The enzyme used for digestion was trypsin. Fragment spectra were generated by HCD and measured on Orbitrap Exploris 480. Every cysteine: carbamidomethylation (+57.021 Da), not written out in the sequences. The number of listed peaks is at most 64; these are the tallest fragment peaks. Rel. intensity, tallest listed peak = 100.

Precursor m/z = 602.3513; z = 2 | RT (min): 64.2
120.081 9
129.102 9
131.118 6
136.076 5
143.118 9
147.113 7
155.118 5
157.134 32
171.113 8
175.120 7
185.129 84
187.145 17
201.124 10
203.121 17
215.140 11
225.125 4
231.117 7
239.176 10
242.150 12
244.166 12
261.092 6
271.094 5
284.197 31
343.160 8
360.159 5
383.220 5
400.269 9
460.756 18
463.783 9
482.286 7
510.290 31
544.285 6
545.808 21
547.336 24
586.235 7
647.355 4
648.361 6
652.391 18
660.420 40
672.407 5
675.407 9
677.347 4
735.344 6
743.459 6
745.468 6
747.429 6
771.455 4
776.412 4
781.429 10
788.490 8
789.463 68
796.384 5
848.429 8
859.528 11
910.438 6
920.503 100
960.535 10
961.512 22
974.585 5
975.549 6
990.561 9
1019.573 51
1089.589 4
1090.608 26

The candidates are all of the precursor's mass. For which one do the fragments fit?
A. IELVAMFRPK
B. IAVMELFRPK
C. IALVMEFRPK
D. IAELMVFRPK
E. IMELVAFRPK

Option: B; peptide: IAVMELFRPK. Counting the matched b and y ions gives 7 for A, 16 for B, 10 for C, 10 for D and 7 for E.

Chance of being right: 99%
Assigned peaks: 120.08 immonium F | 129.10 y1-H2O | 143.12 internal AV-CO | 147.11 y1 | 157.13 a2 | 171.11 internal AV | 185.13 b2 | 203.12 internal VM-CO | 231.12 internal VM | 244.17 y2 | 261.09 internal ME | 284.20 b3 | 360.16 internal VME | 400.27 y3 | 460.76 y7^2+ | 510.29 y8^2+ | 544.29 b5 | 545.81 y9^2+ | 547.34 y4 | 660.42 y5 | 771.46 y6-H2O | 789.46 y6 | 920.50 y7 | 960.54 b8 | 1019.57 y8 | 1090.61 y9
Likely co-fragmented peptide: TPEEEPLNLEGLVAHR, charge 3, m/z 601.98; its peaks: 175.12 y1 | 482.29 y4 | 586.24 b5 | 652.39 y6 | 781.43 y7